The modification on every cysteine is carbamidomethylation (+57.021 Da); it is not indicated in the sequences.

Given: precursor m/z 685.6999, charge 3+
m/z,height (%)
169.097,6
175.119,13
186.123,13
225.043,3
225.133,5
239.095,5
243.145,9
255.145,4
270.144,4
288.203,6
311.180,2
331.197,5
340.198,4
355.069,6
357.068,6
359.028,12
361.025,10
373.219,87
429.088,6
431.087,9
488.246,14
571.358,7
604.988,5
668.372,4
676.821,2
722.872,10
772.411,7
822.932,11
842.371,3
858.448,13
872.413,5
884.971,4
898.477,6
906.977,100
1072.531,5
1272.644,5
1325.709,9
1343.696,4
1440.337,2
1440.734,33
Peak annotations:
mz,ion
175.119,y1
373.219,y3
488.246,y4
872.413,y8
1343.696,y12
722.872,y13^2
772.411,y14^2
822.932,y15^2
858.448,y16^2
906.977,y17^2
604.988,y17^3
243.145,b3
340.198,b4
225.133,b3-H2O
169.097,internal PA
186.123,internal GK
270.144,internal PAT
Matches:
1. GGKPATVTITTRPATDDPTR (very strong, 99%)
PTMs: none
Molecular formula: C86H147N27O31
Monoisotopic mass: 2054.0756 Da
Mass error: +1.1 ppm
Explained intensity: 67%
Bond coverage: 10 of 19
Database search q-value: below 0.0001
From protein: endopeptidase La (FRAAL6029, Q0RD21)
Taxon: Frankia alni
Observed mass: 2054.078 Da
Residues the ladder does not order: G1-K3, I9-R12, P13-D16, P18-T19

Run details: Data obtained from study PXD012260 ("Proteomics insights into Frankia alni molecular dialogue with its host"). Species sampled: Frankia alni ACN14a. Recorded for this sample: strain: ACN14a. Cleavage enzyme: trypsin. Acquisition instrument: Q Exactive.